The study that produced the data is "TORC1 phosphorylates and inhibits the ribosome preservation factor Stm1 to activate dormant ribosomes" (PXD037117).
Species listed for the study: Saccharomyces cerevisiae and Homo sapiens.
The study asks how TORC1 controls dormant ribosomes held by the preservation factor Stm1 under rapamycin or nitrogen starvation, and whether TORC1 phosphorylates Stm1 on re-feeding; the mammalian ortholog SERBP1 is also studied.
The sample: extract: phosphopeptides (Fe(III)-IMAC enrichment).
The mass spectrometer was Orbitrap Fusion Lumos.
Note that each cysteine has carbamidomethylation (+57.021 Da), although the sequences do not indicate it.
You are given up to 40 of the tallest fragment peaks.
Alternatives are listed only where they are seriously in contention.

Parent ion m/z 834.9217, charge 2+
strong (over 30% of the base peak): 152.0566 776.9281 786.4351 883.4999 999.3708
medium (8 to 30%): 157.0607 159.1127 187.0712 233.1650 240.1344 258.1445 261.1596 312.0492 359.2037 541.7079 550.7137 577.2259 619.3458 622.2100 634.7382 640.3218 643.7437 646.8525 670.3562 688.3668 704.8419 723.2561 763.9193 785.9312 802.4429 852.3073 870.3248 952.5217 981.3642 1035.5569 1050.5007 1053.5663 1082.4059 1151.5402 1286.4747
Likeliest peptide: LFEKTS(+79.97)PGGLSISPR
Confidence in the match: 0.99
Chemical formula: C71H118N19O25P | Calculated mass: 1667.8284 Da | Precursor error: +0.3 ppm | Bond coverage: 7 of 14
What each peak is: y3 at 359.20, y8 at 786.44, y9 at 883.50, y10 at 1050.50, y11 at 1151.54, y12^2 at 640.32, y13^2 at 704.84, b2 at 261.16, b5 at 619.35, y10-H3PO4 at 952.52, y11-H3PO4 at 1053.57, b6-H3PO4 at 688.37, a2 at 233.17, p-H3PO4^2 at 785.93, int GLS-H2O at 240.13, int GLS at 258.14